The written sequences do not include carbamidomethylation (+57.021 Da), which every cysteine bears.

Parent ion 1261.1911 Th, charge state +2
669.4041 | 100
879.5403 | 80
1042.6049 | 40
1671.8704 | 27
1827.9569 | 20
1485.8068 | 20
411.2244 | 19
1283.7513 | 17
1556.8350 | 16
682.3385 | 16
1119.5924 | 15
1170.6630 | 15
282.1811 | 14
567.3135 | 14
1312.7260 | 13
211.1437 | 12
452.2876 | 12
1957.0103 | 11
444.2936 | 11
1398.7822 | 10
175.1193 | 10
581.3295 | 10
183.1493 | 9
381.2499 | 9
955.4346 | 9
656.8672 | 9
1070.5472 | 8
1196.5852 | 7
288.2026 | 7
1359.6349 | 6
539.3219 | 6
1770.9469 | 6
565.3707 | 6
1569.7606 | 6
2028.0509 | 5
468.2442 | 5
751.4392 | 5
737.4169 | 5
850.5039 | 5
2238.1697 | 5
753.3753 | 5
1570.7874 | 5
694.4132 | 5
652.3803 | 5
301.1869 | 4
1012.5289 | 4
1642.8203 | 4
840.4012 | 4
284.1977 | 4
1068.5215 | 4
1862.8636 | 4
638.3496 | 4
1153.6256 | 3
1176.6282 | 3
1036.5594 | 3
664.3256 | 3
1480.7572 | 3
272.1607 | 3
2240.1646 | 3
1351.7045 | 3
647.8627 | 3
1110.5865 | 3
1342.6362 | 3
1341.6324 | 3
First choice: VAIPLAEGVDASDLQYPIPQGVLR (near certain, 99%)
PTMs: none
Chemical formula: C114H185N29O35
Theoretical neutral mass: 2520.3588 Da
Precursor mass error: +3.5 ppm
Bonds covered: 18 of 23
Protein: Uncharacterized protein (NEMVEDRAFT_v1g239955, A7RQE8)
Residues: 275-298
Measured neutral mass: 2520.368 Da
Stretches of unproven order: V1-I3, P17-I18, P19-Q20, G21-V22
Peak identities: 175.12 y1 | 183.15 int(IP-28) | 211.14 int(IP) | 282.18 int(AIP) | 284.20 b3 | 288.20 y2 | 381.25 b4 | 411.22 int(PLAE) | 444.29 y4 | 468.24 int(PLAEG) | 565.37 b6 | 567.31 int(PLAEGV) | 652.38 y6-17 | 669.40 y6 | 694.41 b7 | 751.44 b8 | 850.50 b9 | 879.54 y8 | 1036.56 b11 | 1042.60 y9 | 1110.59 y21-18^2 | 1119.59 y21^2 | 1153.63 y10-17 | 1170.66 y10 | 1283.75 y11 | 1351.70 b14 | 1398.78 y12 | 1485.81 y13 | 1556.84 y14 | 1642.82 b16 | 1671.87 y15 | 1770.95 y16 | 1827.96 y17 | 1957.01 y18 | 2028.05 y19 | 2238.17 y21

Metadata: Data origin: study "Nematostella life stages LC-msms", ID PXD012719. The analysed material came from Nematostella vectensis. The protease here was trypsin. Fragmentation by HCD; spectra measured on Q Exactive.